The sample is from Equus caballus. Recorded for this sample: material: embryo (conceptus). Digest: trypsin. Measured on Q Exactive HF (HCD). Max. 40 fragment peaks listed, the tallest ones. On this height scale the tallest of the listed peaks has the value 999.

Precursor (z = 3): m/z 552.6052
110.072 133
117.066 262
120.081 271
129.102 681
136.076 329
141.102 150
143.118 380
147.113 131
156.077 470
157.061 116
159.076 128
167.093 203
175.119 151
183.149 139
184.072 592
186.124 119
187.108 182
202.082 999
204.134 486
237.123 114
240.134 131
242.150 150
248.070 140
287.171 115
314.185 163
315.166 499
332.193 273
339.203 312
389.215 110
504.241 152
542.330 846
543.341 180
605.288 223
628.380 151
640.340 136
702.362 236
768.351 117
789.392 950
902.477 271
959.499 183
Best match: KTGQAPGFTYTD[Carbamidomethyl]ANK, tentative; alternatively KTGQAPGFTYTDANK[Carbamidomethyl], doubtful
The doubt is over which residue is modified.
Assigned peaks, assuming the first: y1 147.113 | y3 332.193 | y4 504.241 | y5 605.288 | y6 768.351 | b3 287.171 | b7 640.340 | y1-H2O 129.102 | y3-H2O 314.185 | y3-NH3 315.166 | immonium F 120.081 | immonium Y 136.076